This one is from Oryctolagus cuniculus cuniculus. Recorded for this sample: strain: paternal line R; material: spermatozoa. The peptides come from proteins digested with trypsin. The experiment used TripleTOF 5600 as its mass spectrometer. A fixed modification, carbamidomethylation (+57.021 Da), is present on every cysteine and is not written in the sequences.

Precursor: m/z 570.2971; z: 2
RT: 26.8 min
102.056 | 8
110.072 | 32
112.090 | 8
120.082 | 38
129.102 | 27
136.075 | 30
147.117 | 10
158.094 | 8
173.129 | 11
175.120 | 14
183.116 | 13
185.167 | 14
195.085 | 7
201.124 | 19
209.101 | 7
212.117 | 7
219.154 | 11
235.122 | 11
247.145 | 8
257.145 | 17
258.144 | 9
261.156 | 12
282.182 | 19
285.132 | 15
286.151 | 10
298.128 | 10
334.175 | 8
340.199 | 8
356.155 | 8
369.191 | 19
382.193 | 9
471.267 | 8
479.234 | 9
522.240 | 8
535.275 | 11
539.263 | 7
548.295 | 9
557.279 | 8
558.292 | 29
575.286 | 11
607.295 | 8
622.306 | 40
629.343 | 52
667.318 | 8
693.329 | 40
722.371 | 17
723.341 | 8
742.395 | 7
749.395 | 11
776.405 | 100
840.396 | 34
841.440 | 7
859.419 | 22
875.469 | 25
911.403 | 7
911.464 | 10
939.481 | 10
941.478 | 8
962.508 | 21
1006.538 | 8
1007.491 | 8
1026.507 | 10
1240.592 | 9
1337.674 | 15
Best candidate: LSVFASNM[Oxidation]VR (confidence 99%)
Error: -0.7 ppm; Backbone bonds with an ion: 7 of 9; Measured neutral mass: 1138.580 Da; Residues whose order the peaks leave open: N7-V9
Peaks accounted for:
102.056 | 8 <unknown>
110.072 | 32 <unknown>
112.090 | 8 <unknown>
120.082 | 38 <imm F>
129.102 | 27 <unknown>
136.075 | 30 <unknown>
147.117 | 10 <unknown>
158.094 | 8 <y1-NH3>
173.129 | 11 <a2>
175.120 | 14 <y1>
183.116 | 13 <b2-H2O>
185.167 | 14 <unknown>
195.085 | 7 <unknown>
201.124 | 19 <b2>
209.101 | 7 <unknown>
212.117 | 7 <unknown>
219.154 | 11 <unknown>
235.122 | 11 <unknown>
247.145 | 8 <unknown>
257.145 | 17 <unknown>
258.144 | 9 <unknown>
261.156 | 12 <unknown>
282.182 | 19 <b3-H2O>
285.132 | 15 <unknown>
286.151 | 10 <unknown>
298.128 | 10 <unknown>
334.175 | 8 <internal SVF>
340.199 | 8 <unknown>
356.155 | 8 <unknown>
369.191 | 19 <unknown>
382.193 | 9 <unknown>
471.267 | 8 <y4-CH4SO>
479.234 | 9 <unknown>
522.240 | 8 <unknown>
535.275 | 11 <y4>
539.263 | 7 <unknown>
548.295 | 9 <unknown>
557.279 | 8 <unknown>
558.292 | 29 <unknown>
575.286 | 11 <unknown>
607.295 | 8 <unknown>
622.306 | 40 <y5>
629.343 | 52 <unknown>
667.318 | 8 <unknown>
693.329 | 40 <y6>
722.371 | 17 <unknown>
723.341 | 8 <unknown>
742.395 | 7 <unknown>
749.395 | 11 <unknown>
776.405 | 100 <y7-CH4SO>
840.396 | 34 <y7>
841.440 | 7 <unknown>
859.419 | 22 <unknown>
875.469 | 25 <unknown>
911.403 | 7 <unknown>
911.464 | 10 <unknown>
939.481 | 10 <y8>
941.478 | 8 <unknown>
962.508 | 21 <y9-CH4SO>
1006.538 | 8 <unknown>
1007.491 | 8 <unknown>
1026.507 | 10 <y9>
1240.592 | 9 <unknown>
1337.674 | 15 <unknown>